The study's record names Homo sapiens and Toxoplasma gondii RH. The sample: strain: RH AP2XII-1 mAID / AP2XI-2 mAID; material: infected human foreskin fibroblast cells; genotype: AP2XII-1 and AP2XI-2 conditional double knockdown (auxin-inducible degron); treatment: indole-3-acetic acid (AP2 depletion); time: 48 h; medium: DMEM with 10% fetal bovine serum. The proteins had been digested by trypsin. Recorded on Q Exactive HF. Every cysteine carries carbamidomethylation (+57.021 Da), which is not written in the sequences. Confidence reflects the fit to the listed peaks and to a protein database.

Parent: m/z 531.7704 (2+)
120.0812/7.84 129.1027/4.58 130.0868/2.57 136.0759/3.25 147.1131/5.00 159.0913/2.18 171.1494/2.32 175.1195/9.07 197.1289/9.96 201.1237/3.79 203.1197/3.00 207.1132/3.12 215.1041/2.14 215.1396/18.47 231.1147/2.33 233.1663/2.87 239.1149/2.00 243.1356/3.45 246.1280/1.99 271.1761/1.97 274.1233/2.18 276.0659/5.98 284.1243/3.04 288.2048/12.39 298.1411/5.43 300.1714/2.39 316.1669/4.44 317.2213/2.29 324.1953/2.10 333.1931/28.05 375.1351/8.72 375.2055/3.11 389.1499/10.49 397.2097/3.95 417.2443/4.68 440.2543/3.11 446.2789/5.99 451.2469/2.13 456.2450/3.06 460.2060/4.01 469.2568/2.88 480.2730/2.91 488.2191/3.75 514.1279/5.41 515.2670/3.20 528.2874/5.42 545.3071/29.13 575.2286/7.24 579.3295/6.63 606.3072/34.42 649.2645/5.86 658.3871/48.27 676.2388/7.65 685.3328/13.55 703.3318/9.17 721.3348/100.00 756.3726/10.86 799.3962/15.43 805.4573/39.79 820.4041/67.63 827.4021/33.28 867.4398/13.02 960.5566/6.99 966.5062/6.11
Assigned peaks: 147.1131 y1 +K | 333.1931 y2 +W | 446.2789 y3 +L | 606.3072 y4 +C | 721.3348 y5 +D | 820.4041 y6 +V | 243.1356 b2 +EL | 129.1027 y1-H2O | 130.0868 y1-NH3 | 316.1669 y2-NH3 | 703.3318 y5-H2O | 324.1953 b3-H2O | 215.1396 a2 | 215.1041 VD internal | 246.1280 CL-CO internal | 274.1233 CL internal | 276.0659 DC internal | 300.1714 LW internal | 375.1351 VDC internal | 389.1499 DCL internal | 460.2060 CLW internal | 488.2191 LVDC internal | 575.2286 DCLW internal | 159.0913 immonium W
Potential peptides:
1) ELVDCLWK (almost certain, 99%)
Chemical formula: C48H75N11O14S
Calculated monoisotopic mass: 1061.5216 Da
Share of listed intensity explained: 49%
Cleavages seen: 6 of 7
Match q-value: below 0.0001
Organism: Toxoplasma gondii
Order taken from the database: E1-L2